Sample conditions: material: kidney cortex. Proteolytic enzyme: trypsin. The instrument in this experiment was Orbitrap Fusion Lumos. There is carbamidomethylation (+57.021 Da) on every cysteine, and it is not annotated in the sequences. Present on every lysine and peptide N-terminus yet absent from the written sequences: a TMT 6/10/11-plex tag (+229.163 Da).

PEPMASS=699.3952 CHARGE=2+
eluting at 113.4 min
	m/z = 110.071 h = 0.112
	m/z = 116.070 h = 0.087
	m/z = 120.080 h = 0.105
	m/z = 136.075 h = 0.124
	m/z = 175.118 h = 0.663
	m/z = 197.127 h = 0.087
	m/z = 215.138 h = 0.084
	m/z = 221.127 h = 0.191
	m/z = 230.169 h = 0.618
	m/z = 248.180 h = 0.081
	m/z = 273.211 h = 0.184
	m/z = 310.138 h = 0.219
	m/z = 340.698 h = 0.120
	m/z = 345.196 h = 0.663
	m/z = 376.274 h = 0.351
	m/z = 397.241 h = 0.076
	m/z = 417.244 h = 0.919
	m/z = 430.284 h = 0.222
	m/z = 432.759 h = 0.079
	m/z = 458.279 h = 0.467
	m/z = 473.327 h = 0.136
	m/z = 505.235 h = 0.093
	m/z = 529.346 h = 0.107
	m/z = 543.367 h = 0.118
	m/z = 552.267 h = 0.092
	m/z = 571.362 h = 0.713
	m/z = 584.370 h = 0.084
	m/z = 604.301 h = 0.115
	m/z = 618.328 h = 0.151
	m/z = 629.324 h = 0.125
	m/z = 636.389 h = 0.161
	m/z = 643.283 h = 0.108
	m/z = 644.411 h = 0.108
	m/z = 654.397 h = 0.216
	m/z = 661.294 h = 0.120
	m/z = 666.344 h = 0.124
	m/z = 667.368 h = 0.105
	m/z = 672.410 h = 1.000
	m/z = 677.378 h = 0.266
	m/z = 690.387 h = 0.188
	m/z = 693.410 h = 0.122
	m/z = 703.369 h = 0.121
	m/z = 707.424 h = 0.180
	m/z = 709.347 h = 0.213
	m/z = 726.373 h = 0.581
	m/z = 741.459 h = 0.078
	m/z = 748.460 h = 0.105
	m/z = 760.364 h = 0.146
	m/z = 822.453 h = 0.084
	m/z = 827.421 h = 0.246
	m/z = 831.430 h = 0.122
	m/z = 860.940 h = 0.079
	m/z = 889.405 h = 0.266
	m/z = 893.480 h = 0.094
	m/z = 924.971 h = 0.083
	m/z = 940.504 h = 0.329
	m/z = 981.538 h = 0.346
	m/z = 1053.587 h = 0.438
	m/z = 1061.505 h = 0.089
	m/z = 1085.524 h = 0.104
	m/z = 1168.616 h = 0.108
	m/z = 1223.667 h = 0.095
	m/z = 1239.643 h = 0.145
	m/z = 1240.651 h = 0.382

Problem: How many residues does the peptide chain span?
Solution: A total of 10 residues.

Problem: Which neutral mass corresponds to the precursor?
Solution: Taking the proton mass 1.00728 off the m/z and then multiplying by 2 gives 1396.776 Da.

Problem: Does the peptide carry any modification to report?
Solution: None.

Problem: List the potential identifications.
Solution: DILTPPDLER
Probability: 99%

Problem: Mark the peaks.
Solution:
y1: 175.118
internal-LT-H2O: 197.127
internal-LT: 215.138
tag ion: 230.169
internal-PPD: 310.138
b1: 345.196
y3: 417.244
a2: 430.284
b2: 458.279
a3: 543.367
internal-PPDLE: 552.267
b3: 571.362
y5: 629.324
a4: 644.411
b4-H2O: 654.397
b4: 672.410
precursor-H2O(2+): 690.387
y6-NH3: 709.347
y6: 726.373
y7: 827.421
y8: 940.504
b7: 981.538
y9: 1053.587
b9: 1223.667

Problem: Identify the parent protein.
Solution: Pyridine nucleotide-disulfide oxidoreductase domain-containing protein 2 (PYROXD2, A0ABI7YAR8), residues 502 to 511.